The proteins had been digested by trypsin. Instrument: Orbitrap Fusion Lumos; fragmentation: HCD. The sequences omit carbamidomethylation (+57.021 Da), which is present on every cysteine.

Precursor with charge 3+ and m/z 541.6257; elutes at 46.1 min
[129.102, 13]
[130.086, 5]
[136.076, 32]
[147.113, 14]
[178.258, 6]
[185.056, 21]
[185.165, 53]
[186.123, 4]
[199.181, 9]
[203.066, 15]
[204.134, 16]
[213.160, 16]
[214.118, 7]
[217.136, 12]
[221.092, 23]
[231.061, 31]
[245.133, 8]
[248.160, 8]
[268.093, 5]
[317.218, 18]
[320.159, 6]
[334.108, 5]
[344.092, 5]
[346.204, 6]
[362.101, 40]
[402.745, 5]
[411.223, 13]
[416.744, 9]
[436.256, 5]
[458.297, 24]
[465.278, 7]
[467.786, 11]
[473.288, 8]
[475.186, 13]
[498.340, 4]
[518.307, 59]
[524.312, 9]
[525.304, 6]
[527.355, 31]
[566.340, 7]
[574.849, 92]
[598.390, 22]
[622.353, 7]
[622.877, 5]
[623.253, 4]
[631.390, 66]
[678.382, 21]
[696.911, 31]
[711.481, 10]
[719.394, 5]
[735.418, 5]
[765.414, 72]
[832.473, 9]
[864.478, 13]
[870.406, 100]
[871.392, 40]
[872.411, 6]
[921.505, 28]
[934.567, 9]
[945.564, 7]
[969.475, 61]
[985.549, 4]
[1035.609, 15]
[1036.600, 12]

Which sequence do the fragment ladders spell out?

A neutral mass of 1621.855 Da follows from the precursor at m/z 541.6257 with charge 3+.

y series, C-terminal end first, starting from the mass of water plus a proton (19.018):
y1 147.113: +128.095 = K
y2 204.134: +57.021 = G
y3 317.218: +113.084 = L/I
y5 527.355: +210.137 = a gap that could be L/I + P
y 934.567: +407.212 = residues left unassigned
y 1035.609: +101.042 = T
Mass difference, last y ion to MH+: 587.25 = residues left unassigned

Start at 1.007 (a proton) and follow the b series from the N-terminus:
b2 231.061: +230.054 = a gap consistent with D + D
b3 362.101: +131.040 = M
b4 475.186: +113.085 = L/I

Between the cleavages of b 475.186 and y 1035.609, by the precursor mass: 113.07 = L/I

So far the sequence reads [gap 230.054]MLLT[gap 407.212][gap 210.137]LGK, with masses in place of the unread parts. Read L as L or I.

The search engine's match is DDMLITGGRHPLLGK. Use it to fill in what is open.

230.054 Da is DD, whose residues add up to 230.054.
407.212 Da is GGRH, whose residues add up to 407.203.
210.137 Da is PL, whose residues add up to 210.137.
Its calculated mass is 1621.861 Da, and the precursor gives 1621.855.

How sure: 0.99
Peak labels: 147.113 y1 +K | 204.134 y2 +G | 317.218 y3 +L | 527.355 y5 +PL | 934.567 y9 | 467.786 y9(2+) | 1035.609 y10 +T | 518.307 y10(2+) | 574.849 y11(2+) +I | 631.390 y12(2+) +L | 696.911 y13(2+) +M | 231.061 b2 +DD | 362.101 b3 +M | 475.186 b4 +L | 129.102 y1-H2O | 130.086 y1-NH3 | 186.123 y2-H2O | 566.340 y11-NH3(2+) | 622.877 y12-NH3(2+) | 344.092 b3-H2O | 203.066 a2 | 334.108 a3